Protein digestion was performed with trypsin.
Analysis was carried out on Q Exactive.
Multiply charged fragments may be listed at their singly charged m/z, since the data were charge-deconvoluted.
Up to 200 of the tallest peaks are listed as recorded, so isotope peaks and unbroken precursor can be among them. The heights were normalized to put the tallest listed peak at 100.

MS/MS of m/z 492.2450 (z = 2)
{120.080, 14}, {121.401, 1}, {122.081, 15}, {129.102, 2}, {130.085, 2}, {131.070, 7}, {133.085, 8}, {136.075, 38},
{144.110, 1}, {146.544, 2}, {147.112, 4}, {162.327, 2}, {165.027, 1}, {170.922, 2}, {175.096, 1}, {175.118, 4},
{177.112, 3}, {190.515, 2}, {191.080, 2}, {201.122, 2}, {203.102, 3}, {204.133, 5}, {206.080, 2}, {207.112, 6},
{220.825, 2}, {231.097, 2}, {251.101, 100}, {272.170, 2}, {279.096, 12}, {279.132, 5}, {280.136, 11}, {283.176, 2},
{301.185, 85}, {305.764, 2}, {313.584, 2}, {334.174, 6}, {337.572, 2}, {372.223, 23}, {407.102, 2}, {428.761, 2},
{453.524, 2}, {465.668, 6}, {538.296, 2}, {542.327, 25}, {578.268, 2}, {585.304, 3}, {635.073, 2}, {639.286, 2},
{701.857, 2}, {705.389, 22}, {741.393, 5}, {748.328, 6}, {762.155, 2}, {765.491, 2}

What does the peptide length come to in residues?
Its length is 9 residues.

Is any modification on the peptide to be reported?
No, none.

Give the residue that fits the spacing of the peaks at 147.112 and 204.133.
The two peaks differ by 57.021; this matches glycine (G), residue mass 57.021.

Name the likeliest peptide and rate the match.
DYYGLAPGK 0.99

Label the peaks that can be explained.
251.101 -> a2, 301.185 -> y3, 136.075 -> immonium Y, 542.327 -> y6, 372.223 -> y4, 705.389 -> y7, 279.096 -> b2, 334.174 -> int YGL, 204.133 -> y2, 147.112 -> y1, 283.176 -> y3-H2O, 130.085 -> y1-NH3, 129.102 -> y1-H2O

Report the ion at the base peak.
The ion at m/z 251.101 is a2, corresponding to the first 2 residues (DY), charge 1+, minus CO.

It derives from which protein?
Glutamine--tRNA ligase, cytoplasmic (OVA9, Q8W4F3), residues 642 to 650; it is shared, with other genes numbering 1.